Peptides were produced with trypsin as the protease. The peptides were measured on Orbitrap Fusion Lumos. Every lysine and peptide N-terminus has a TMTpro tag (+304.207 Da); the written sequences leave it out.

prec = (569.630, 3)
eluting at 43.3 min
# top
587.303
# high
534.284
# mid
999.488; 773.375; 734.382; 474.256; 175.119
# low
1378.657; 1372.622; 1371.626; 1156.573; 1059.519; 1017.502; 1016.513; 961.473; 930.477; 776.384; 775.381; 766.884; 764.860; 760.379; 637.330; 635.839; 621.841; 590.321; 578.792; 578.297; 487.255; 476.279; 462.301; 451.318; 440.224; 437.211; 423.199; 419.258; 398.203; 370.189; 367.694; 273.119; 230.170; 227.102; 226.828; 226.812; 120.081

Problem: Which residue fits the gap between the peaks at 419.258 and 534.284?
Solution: Measured gap 115.026 versus residue mass 115.027: a match to aspartate (D).

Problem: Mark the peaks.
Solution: 175.119: y1, 437.211: y3, 637.330: y5, 734.382: y6, 367.694: y6(2+), 474.256: y8(2+), 587.303: y10(2+), 419.258: b1, 534.284: b2, 760.379: b4, 487.255: b6(2+), 635.839: b9(2+), 766.884: b11(2+), 273.119: y2-NH3, 930.477: y8-NH3, 1059.519: y9-NH3, 1156.573: y10-NH3, 578.297: y10-H2O(2+), 578.792: y10-NH3(2+), 227.102: int. PE, 440.224: int. PEGR, 120.081: imm. F

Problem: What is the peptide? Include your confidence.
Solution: NDPEGRPTVFDR - high, 99%

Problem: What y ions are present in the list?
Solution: y1, y3, y5, y6, y8 and y10.